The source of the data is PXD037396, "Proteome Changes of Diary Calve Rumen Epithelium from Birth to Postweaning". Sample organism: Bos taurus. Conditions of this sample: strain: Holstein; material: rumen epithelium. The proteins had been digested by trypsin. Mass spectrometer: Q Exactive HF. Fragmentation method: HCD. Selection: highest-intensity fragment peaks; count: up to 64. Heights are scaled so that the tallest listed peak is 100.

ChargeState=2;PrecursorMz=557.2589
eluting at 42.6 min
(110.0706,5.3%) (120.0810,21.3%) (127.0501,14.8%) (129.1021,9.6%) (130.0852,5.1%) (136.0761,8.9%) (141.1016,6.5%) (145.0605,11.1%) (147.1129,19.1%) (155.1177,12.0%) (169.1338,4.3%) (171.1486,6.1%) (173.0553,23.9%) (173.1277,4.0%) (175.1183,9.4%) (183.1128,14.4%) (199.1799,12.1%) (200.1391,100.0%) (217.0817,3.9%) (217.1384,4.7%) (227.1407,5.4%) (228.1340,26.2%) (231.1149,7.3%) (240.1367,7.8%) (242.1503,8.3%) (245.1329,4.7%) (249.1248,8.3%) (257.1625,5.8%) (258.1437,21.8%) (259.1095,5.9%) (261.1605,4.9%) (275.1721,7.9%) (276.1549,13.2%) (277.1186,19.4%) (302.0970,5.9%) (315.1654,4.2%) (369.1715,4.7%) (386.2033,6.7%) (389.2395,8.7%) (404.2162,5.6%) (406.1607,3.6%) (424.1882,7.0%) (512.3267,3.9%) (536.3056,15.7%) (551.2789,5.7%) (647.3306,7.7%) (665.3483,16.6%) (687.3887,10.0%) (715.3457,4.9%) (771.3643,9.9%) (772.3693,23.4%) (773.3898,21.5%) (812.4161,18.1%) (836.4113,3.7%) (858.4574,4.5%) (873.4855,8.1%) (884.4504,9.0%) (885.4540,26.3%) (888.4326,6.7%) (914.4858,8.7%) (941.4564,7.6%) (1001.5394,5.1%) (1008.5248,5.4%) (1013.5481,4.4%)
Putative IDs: {"GDEFEFLEK": 0.99}
PTMs: none
Theoretical neutral mass: 1112.5026 Da
Matched intensity: 29%
Bonds covered: 7 of 8
Precursor neutral mass: 1112.503 Da
Order taken from the database: G1-D2
Ion assignments: 147.1129 -> y1, 276.1549 -> y2, 389.2395 -> y3, 536.3056 -> y4, 665.3483 -> y5, 812.4161 -> y6, 941.4564 -> y7, 173.0553 -> b2, 302.0970 -> b3, 129.1021 -> y1-H2O, 130.0852 -> y1-NH3, 258.1437 -> y2-H2O, 145.0605 -> a2, 406.1607 -> int EFE, 424.1882 -> int FEF, 120.0810 -> imm(F)